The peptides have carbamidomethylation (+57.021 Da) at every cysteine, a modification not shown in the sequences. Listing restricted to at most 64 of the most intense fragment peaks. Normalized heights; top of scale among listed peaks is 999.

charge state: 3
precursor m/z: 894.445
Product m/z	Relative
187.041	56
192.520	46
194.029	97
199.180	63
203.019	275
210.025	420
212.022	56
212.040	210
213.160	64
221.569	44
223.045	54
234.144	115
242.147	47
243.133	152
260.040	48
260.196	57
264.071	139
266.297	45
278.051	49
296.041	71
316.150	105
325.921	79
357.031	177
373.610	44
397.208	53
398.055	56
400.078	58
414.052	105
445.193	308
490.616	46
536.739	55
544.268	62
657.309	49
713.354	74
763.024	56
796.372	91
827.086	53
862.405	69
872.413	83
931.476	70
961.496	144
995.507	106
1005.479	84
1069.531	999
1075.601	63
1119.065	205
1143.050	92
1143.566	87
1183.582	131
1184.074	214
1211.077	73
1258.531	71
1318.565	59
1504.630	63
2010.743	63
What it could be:
  SDLEVPIAIRPTSETVMYPYYSK and a sodium ion in place of a proton (+21.982 Da), position not fixed by the fragments [40%]
Precursor neutral mass: 2680.313 Da
Fragment matches: 234.144: y2 | 316.150: b3 | 397.208: y3 | 445.193: b4 | 544.268: b5 | 827.086: y21+++ | 872.413: y14++ | 931.476: b17++ | 1069.531: y18++ | 1119.065: y19++ | 1143.050: b20++ | 1183.582: y20++ | 1184.074: y20++ 13C

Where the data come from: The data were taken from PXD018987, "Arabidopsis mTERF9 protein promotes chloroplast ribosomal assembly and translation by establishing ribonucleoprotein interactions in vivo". The origin of the sample is Arabidopsis thaliana. Peptides were generated by digestion with trypsin. The measurements were made on Q Exactive.